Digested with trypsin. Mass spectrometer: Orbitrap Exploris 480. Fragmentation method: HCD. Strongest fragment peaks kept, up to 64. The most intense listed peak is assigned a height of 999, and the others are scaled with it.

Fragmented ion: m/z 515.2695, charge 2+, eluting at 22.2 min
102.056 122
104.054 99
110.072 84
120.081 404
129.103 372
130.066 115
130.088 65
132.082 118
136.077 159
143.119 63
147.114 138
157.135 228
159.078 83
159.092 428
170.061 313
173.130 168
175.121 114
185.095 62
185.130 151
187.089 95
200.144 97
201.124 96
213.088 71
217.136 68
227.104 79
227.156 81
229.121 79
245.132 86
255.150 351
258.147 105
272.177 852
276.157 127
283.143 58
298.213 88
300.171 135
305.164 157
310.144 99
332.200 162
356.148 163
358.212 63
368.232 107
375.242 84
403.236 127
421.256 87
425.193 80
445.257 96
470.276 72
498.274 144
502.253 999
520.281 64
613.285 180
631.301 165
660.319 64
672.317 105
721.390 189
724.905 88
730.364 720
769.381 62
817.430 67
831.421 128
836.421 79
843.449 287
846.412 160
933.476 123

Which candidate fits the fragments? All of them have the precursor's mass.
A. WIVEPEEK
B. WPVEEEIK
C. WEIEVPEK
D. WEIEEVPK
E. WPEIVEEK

Best fit: A

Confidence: 0.99
Labelled peaks:
* 147.114 = y1+
* 276.157 = y2+
* 502.253 = y4+
* 631.301 = y5+
* 730.364 = y6+
* 843.449 = y7+
* 300.171 = b2+
* 129.103 = y1-H2O+
* 130.088 = y1-NH3+
* 258.147 = y2-H2O+
* 613.285 = y5-H2O+
* 272.177 = a2+
* 356.148 = internal EPE
* 102.056 = immonium E
* 159.092 = immonium W